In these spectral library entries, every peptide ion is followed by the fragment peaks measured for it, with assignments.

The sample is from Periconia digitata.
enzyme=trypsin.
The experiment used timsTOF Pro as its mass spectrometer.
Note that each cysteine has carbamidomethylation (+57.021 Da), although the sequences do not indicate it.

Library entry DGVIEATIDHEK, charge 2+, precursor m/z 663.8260
244.128 2 a3
272.122 5 b3
357.208 1 a4
385.204 2 b4
413.207 2 y3
486.259 2
510.239 2
514.245 2 b5
529.264 2
557.289 2 a6
585.286 2 b6
599.736 2
606.310 2 y11^2+
606.813 3
641.317 4 y5
667.298 2
686.333 2 b7
742.366 11 y6
795.422 1
796.375 3 y7-NH3
813.403 27 y7
909.401 2
924.431 2 y8-H2O
942.446 42 y8
1037.517 2 y9-H2O
1055.529 36 y9
1154.596 4 y10
1308.621 9
1309.600 2
1326.629 100
Reliability: 99%

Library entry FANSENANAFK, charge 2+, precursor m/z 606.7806
333.147 4 b3
365.212 6 y3
402.174 3 b4-H2O
414.231 2
417.175 3
420.180 6 b4
435.183 2
462.231 2 y4-NH3
471.194 3
474.207 2
479.251 3 y4
490.208 5
498.237 4
521.220 3
549.771 2
550.294 10 y5
584.284 2
587.239 3
588.780 2
597.263 2
597.765 6 p-H2O^2+
647.309 4 y6-NH3
664.334 32 y6
695.276 4
698.277 3
701.287 2
704.355 2
707.309 2
717.276 3 b7-NH3
734.302 3 b7
772.330 3
773.390 2
775.371 4 y7-H2O
793.378 43 y7
809.358 2
813.322 3
829.417 3
831.343 3
848.343 2 b8
862.401 5 y8-H2O
880.413 47 y8
890.390 7
902.358 5 b9-NH3
904.364 2
919.400 4 b9
928.441 4
930.447 2
959.502 7
960.404 3
961.387 7
976.438 18 y9-H2O
977.428 15 y9-NH3
994.452 100 y9
1002.509 2
1005.424 3
1031.407 7
1048.441 5 b10-H2O
1049.456 5
1052.442 4
1065.492 39 y10
1076.452 3
1177.490 11
1195.518 49
1212.554 58 p
Reliability: 99%